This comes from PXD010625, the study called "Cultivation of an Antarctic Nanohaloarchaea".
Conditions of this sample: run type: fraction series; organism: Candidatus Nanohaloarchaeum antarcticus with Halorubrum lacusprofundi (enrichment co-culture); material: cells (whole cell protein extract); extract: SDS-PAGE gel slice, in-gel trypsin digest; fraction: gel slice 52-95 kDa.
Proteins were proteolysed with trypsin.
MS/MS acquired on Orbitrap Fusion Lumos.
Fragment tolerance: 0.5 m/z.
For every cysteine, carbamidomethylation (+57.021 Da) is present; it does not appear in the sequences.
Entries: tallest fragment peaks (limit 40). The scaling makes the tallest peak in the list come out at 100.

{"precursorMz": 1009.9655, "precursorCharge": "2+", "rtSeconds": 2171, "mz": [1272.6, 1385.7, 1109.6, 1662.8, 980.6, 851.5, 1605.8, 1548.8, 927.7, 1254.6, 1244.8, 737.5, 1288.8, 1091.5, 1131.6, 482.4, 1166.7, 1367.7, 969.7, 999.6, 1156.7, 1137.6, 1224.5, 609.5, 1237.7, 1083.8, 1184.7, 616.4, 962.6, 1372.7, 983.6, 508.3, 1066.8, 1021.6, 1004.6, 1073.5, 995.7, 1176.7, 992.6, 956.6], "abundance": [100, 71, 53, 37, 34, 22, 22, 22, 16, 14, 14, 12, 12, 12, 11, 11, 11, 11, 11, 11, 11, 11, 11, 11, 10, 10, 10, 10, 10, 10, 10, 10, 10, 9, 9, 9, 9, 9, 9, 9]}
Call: LDQGGYLYEENGATWFR (prob. 0.99)
Modified residues: none | Calculated mass: 2017.9170 Da | Error: -0.3 ppm | Share of listed intensity explained: 66% | Cleavages seen: 11 of 16 | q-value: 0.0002 | Neutral mass: 2017.916 Da | Residues the ladder does not order: L1-Q3, G12-A13, W15-R17
Explained peaks: 508.3 (y3+), 609.5 (y4+), 737.5 (y6+), 851.5 (y7+), 980.6 (y8+), 1109.6 (y9+), 1272.6 (y10+), 1385.7 (y11+), 1548.8 (y12+), 1605.8 (y13+), 1662.8 (y14+), 962.6 (y8-H2O+), 1091.5 (y9-H2O+), 1254.6 (y10-H2O+), 1367.7 (y11-H2O+), 616.4 (b6-H2O+), 1021.6 (b9-H2O+)